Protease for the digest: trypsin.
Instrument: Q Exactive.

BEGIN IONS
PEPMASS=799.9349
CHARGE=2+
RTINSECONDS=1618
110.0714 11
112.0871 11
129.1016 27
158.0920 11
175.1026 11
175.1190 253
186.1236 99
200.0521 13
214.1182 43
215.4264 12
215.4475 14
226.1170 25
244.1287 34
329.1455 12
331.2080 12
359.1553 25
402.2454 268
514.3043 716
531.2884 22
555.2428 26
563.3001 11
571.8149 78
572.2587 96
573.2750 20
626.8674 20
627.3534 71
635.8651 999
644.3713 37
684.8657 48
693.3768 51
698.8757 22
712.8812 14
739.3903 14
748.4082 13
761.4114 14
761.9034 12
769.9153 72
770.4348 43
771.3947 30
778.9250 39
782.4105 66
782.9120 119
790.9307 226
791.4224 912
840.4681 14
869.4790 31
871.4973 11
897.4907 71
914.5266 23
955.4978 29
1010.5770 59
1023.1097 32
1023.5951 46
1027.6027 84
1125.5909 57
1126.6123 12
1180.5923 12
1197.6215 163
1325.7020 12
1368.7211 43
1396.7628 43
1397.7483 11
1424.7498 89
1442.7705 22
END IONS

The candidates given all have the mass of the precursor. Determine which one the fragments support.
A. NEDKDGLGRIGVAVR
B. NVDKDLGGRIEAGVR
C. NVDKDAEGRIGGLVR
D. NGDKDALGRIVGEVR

B. b and y ions matched in the spectrum: 4 for A, 17 for B, 12 for C and 4 for D.

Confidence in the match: 99%
Annotation: 112.0871 (imm. R-NH3); 158.0920 (y1-NH3); 175.1190 (y1); 186.1236 (a2); 214.1182 (b2); 244.1287 (int(DK)); 329.1455 (b3); 331.2080 (y3); 359.1553 (int(DKD)); 402.2454 (y4); 514.3043 (y10(2+)); 531.2884 (y5); 555.2428 (b5-NH3); 563.3001 (y11-NH3(2+)); 571.8149 (y11(2+)); 626.8674 (y12-H2O(2+)); 627.3534 (y6-NH3); 635.8651 (y12(2+)); 644.3713 (y6); 684.8657 (y13-NH3(2+)); 693.3768 (y13(2+)); 712.8812 (b14(2+)); 790.9307 (precursor-H2O(2+)); 791.4224 (precursor-NH3(2+)); 840.4681 (y8-NH3); 897.4907 (y9-NH3); 914.5266 (y9); 955.4978 (b9); 1010.5770 (y10-NH3); 1027.6027 (y10); 1125.5909 (y11-NH3); 1180.5923 (b11-NH3); 1197.6215 (b11); 1368.7211 (y13-NH3); 1396.7628 (a14); 1424.7498 (b14)